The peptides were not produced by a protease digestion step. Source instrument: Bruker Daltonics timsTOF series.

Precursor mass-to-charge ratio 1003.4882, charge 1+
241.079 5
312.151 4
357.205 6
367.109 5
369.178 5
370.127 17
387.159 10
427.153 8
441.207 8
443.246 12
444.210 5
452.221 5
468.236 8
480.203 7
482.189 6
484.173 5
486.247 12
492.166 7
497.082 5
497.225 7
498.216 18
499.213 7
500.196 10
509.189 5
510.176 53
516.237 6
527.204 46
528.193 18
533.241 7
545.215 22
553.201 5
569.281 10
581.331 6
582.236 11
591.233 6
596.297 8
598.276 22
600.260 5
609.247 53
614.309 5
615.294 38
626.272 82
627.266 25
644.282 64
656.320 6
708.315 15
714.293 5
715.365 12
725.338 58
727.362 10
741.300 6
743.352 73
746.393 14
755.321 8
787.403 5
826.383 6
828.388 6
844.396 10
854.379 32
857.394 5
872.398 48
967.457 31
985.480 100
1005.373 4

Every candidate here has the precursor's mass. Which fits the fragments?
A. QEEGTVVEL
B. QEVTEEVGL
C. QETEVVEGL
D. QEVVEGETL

QEEGTVVEL, option A. The number of matched b and y ions is 6 for A, 2 for B, 2 for C and 2 for D.

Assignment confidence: 0.99
Ions assigned:
387.159  b(3)
427.153  b(4)-NH3
527.204  b(5)-H2O
528.193  b(5)-NH3
545.215  b(5)
626.272  b(6)-H2O
627.266  b(6)-NH3
644.282  b(6)
715.365  a(7)
725.338  b(7)-H2O
743.352  b(7)
746.393  y(7)
844.396  a(8)
854.379  b(8)-H2O
872.398  b(8)
985.480  parent-H2O